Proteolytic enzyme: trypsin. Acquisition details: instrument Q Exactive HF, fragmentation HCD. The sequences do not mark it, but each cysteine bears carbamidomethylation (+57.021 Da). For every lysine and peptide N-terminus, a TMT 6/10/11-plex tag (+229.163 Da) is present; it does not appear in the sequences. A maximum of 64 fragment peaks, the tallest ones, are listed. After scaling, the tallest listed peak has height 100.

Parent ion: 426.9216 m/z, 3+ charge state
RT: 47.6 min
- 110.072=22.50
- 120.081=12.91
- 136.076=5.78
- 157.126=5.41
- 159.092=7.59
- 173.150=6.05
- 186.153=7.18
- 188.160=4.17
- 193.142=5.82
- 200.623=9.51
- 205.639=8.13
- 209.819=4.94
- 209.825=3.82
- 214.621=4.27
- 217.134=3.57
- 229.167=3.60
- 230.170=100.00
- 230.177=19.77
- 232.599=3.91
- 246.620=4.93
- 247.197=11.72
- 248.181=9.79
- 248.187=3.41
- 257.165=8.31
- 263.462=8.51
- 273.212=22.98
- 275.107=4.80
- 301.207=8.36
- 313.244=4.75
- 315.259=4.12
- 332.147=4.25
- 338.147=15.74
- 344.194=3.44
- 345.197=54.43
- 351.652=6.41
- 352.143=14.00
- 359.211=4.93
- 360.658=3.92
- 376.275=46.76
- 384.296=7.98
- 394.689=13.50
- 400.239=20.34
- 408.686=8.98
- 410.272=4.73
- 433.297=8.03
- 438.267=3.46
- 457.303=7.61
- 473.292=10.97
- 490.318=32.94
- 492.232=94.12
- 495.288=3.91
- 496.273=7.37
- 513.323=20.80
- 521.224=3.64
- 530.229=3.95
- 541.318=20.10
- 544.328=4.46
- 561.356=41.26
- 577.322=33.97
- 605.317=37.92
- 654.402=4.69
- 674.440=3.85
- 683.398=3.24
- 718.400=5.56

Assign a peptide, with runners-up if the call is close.
DM[+15.9949]LLANK
Probability: 99%

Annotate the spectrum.
tag ion 230.17
b1 345.20
y1 376.28
y2-NH3 473.29
y2 490.32
b2 492.23
b3-CH4SO 541.32
y3-NH3 544.33
y3 561.36
a3 577.32
b3 605.32
b4-CH4SO 654.40
y4 674.44
b4 718.40

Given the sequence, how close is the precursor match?
The computed m/z is 426.9212; the error is therefore +0.8 ppm.

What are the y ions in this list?
y1, y2, y3 and y4.

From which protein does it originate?
Putative ribosomal protein uL10-like (RPLP0P6, Q8NHW5), residues 100 to 106; the same sequence is also encoded elsewhere (other genes: 1).